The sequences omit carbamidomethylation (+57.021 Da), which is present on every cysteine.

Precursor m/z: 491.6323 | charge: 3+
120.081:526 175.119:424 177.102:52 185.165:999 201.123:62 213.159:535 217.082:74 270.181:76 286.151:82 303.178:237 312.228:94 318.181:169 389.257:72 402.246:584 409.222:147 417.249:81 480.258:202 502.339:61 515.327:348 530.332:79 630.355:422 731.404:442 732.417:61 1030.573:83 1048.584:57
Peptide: LVVLGFLTDIVQR
Confidence: 99%
Modifications: none
Molecular formula: C69H117N17O18
Calculated mass: 1471.8762 Da
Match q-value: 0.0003
Neutral mass: 1471.875 Da
Order not fixed by the main ion series: L1-V2, G5-L7
Peak labels: 120.081 imm. F, 175.119 y1+, 185.165 a2+, 213.159 b2+, 217.082 int TD, 270.181 int VLG, 286.151 y2-NH3+, 303.178 y2+, 312.228 b3+, 318.181 int LGF, 402.246 y3+, 417.249 int VLGF, 515.327 y4+, 630.355 y5+, 731.404 y6+, 1030.573 y9-H2O+, 1048.584 y9+

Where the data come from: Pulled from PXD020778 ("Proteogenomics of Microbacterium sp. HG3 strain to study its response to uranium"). Sample: Microbacterium sp. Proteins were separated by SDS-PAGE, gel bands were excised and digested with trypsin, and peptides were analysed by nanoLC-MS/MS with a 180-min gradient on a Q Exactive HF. Conditions of this sample: strain: HG3. The protease here was trypsin. The instrument in this experiment was Q Exactive HF.